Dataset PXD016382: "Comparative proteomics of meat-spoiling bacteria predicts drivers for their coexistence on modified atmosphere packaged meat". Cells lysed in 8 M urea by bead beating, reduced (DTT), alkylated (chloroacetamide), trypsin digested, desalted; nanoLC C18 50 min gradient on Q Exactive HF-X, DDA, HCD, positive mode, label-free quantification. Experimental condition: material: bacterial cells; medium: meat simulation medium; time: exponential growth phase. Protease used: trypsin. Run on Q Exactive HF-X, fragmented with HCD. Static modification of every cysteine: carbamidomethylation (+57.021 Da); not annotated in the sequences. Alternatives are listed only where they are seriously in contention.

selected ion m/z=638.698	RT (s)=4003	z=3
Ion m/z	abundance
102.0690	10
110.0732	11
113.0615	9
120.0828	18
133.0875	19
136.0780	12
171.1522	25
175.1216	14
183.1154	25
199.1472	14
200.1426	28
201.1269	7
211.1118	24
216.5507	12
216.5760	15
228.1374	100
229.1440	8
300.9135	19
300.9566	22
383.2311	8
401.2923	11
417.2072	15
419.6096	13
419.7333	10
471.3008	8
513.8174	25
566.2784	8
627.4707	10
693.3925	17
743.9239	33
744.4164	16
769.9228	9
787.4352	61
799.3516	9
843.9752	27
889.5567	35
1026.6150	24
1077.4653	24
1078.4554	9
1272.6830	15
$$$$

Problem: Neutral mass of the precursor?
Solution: Neutral mass: 1913.072 Da; formula: (m/z − 1.00728) × 3.

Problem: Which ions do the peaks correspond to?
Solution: 110.07 -> immonium H, 120.08 -> immonium F, 175.12 -> y1, 183.12 -> IS-H2O internal, 200.14 -> a2, 201.13 -> IS internal, 211.11 -> b2-NH3, 228.14 -> b2, 401.29 -> y3, 513.82 -> y8^2+, 627.47 -> y5, 693.39 -> y11^2+, 743.92 -> y12^2+, 787.44 -> y13^2+, 843.98 -> y14^2+, 889.56 -> y7, 1026.62 -> y8, 1272.68 -> y10

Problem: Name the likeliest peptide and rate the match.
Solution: LNISTLDMHDFIILLR
Est. probability: 99%

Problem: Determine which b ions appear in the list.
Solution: b2.

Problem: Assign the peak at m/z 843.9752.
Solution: Ion: y14^2+. m/z: 843.9752. Corresponds to the last 14 residues (ISTLDMHDFIILLR), charge 2+.

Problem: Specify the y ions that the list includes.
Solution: y1, y3, y5, y7, y8, y10, y11, y12, y13 and y14.